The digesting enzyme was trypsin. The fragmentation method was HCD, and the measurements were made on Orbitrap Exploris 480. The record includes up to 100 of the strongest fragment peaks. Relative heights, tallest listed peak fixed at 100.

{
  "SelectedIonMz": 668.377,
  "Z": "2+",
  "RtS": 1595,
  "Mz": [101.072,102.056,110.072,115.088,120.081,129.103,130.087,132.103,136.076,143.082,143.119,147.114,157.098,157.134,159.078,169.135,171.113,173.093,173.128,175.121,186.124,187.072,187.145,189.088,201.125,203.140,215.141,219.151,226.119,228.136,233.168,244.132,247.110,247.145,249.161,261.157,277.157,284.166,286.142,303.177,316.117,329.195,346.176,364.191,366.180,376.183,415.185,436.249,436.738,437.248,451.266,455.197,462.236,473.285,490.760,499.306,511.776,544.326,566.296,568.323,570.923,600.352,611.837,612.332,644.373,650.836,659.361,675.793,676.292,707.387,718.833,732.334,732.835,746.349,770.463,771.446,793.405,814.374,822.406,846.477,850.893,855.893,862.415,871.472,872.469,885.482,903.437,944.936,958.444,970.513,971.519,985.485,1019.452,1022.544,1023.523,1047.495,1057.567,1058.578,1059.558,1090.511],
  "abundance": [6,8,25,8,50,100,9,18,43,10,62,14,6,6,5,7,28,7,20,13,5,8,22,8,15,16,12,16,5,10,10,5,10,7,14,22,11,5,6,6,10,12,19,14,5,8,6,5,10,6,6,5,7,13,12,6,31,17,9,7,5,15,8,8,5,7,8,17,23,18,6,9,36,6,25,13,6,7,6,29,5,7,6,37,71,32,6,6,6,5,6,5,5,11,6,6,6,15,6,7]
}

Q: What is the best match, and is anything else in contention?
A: LSLHDGLTGLPGR
How sure: 99%
Other contenders: none

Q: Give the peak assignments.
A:
885.48,y9
511.78,y10^2
110.07,imm. H
770.46,y8
173.13,a2
201.13,b2
600.35,y6
175.12,y1
329.20,y3
1022.54,y10
566.30,b5
659.36,precursor-H2O^2
611.84,y12^2
568.32,y11^2
499.31,y5
451.27,b4

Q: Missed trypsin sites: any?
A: There are none.

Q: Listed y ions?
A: y1, y3, y5, y6, y8, y9, y10, y11 and y12.

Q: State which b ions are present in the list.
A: b2, b4 and b5.

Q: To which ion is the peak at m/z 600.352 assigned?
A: You are looking at y6 at m/z 600.352, which corresponds to the last 6 residues (TGLPGR), charge 1+.